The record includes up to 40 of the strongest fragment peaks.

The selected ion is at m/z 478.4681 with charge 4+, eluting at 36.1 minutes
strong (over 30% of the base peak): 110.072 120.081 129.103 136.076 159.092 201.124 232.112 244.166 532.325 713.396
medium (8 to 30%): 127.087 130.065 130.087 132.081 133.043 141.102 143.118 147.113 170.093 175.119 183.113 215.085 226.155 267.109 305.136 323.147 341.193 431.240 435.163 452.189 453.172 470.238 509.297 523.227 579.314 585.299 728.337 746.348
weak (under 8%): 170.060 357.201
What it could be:
* ANHEADDWC[Carbamidomethyl]VPSREPK, very likely, 90%
Elemental formula: C80H119N25O28S
Calculated mass: 1909.8377 Da
Precursor error: +2.9 ppm
Explained intensity: 57%
Bonds covered: 6 of 15
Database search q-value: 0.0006
From protein: [Pyruvate dehydrogenase (acetyl-transferring)] kinase isozyme 1, mitochondrial (Pdk1, Q8BFP9)
Taxon: Mus musculus
Order not shown by the fragments: A1-H3, D6-V10, P11-E14
Annotation:
- y1, 147.113
- y2, 244.166
- y6, 713.396
- y6++, 357.201
- b3, 323.147
- b4, 452.189
- b5, 523.227
- y1-H2O, 129.103
- y1-NH3, 130.087
- y2-H2O, 226.155
- b3-H2O, 305.136
- b4-NH3, 435.163
- int. HE, 267.109
- int. PSR, 341.193
- int. HEAD, 453.172
- int. PSRE, 470.238
- imm(H), 110.072
- imm(C(cam)), 133.043
- imm(W), 159.092

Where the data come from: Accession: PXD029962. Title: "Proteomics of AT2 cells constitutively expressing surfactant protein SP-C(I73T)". The sample was prepared from Mus musculus. The sample: strain: C57BL/6J; material: isolated lung alveolar type 2 cells; genotype: Sftpc I73T knock-in (I73T/CreERT). Protease used: trypsin. MS2 spectra: HCD, acquired on Q Exactive HF.